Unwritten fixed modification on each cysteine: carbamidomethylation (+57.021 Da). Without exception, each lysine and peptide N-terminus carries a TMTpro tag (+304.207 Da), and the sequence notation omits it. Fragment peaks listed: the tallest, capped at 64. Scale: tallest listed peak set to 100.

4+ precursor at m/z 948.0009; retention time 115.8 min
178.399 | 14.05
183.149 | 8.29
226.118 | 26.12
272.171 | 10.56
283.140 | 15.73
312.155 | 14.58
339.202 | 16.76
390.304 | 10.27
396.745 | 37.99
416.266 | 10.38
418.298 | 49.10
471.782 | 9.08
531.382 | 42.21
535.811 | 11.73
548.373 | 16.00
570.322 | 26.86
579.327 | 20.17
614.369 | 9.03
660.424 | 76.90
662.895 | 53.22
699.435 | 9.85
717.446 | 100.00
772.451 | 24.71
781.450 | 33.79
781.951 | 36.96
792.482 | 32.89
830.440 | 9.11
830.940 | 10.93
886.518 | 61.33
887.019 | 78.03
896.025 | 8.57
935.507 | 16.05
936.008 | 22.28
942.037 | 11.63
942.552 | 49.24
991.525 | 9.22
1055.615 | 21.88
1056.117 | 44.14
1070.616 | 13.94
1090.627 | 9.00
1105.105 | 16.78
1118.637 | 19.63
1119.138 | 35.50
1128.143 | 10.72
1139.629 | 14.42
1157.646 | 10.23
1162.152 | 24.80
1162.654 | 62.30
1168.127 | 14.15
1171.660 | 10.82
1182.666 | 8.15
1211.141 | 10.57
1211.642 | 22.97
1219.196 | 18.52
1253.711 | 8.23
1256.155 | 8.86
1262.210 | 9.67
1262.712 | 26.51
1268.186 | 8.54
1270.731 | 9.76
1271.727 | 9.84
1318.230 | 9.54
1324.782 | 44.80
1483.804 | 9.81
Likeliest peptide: ILEGPQQSLSGS(+79.97)PLQPIPAS(+79.97)PPPQIPPGLRPR
Chance of being right: 75%
Alternatives: ILEGPQQSLS(+79.97)GSPLQPIPAS(+79.97)PPPQIPPGLRPR - 15%
Same sequence; the site is what is uncertain.
Taxon: Homo sapiens
Ions assigned for the leading candidate:
mz,ion
717.446,b4
887.019,y17-H3PO4++ iso1
660.424,b3
886.518,y17-H3PO4++
662.895,y12++
942.552,b6
418.298,b1
1324.782,y12
1056.117,y20-H3PO4++ iso1
531.382,b2
396.745,y7++
781.951,y15-H3PO4++ iso1
781.450,y15-H3PO4++
792.482,y7
226.118,PQ internal
1211.642,y23-H3PO4++ iso1
936.008,y17++ iso1
1055.615,y20-H3PO4++
339.202,PLQ internal
935.507,y17++
283.140,GPQ internal
1139.629,b8-H2O
1070.616,b7
830.940,y15++ iso1
1211.141,y23-H3PO4++
272.171,y2
390.304,a1
1157.646,b8
699.435,b4-H2O
1271.727,b9 iso1
1483.804,b12-H3PO4
1270.731,b9
830.440,y15++
614.369,y11++
1253.711,b9-NH3

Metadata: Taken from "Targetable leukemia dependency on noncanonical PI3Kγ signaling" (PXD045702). This sample is of Homo sapiens origin. Conditions of this sample: extract: phosphopeptide enrichment (Fe-NTA). The protein sample was treated with trypsin for digestion. These are HCD spectra acquired on Orbitrap Fusion Lumos.